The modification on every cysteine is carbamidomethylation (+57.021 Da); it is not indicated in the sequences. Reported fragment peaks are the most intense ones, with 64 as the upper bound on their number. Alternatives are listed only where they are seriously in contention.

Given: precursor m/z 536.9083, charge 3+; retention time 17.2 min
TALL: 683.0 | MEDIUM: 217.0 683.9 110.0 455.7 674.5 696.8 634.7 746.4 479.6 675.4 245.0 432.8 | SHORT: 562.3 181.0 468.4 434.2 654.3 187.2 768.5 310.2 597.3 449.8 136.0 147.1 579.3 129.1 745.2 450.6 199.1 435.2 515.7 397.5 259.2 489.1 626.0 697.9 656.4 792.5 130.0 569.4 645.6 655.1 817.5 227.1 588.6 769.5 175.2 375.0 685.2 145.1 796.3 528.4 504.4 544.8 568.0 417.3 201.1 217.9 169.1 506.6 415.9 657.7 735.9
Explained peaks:
mz,ion
136.0,imm. Y
175.2,y1+
217.0,a2+
227.1,b2-H2O+
245.0,b2+
434.2,y3+
455.7,y11+++
634.7,y10++
654.3,y5+
655.1,y5+ iso1
683.0,y11++
768.5,y6+
769.5,y6+ iso1
Possible peptides: {"DEPVRDENGYCVR": "99%"}
Molecular formula: C65H101N21O25S; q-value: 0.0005; Species: Homo sapiens

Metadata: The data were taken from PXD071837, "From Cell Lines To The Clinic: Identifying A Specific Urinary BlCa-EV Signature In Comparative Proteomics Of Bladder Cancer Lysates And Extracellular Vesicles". Species: Homo sapiens. The proteins were cleaved with trypsin. MS/MS on Orbitrap Eclipse, fragmentation by HCD. Fragment masses are of low resolution, good to about 0.5 m/z.